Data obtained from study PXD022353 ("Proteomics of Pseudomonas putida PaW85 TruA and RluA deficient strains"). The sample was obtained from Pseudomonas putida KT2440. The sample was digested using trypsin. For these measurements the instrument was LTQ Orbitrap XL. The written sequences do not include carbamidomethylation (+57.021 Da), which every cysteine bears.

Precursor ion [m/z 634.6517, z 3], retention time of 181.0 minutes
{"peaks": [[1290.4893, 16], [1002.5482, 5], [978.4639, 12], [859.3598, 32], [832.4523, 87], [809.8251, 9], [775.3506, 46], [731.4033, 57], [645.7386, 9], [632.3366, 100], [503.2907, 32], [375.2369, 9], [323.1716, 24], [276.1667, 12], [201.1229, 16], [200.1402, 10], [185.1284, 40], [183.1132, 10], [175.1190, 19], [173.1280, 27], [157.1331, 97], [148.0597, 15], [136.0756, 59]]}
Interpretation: QVGMFSYSGLTVEQVTR, probability 0.99
PTMs: none
Molecular formula: C83H132N22O27S
Error: -1.1 ppm
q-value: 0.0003
Protein: Aminotransferase (tyrB, Q88LG1)
Protein's organism: Pseudomonas putida
Precursor neutral mass: 1900.933 Da
Stretches of unproven order: Q1-L10
Peak labels: 175.1190 y(1) | 276.1667 y(2) | 375.2369 y(3) | 503.2907 y(4) | 632.3366 y(5) | 731.4033 y(6) | 832.4523 y(7) | 200.1402 a(2) | 173.1280 int. TV-CO | 183.1132 int. TV-H2O | 201.1229 int. TV | 136.0756 Y immonium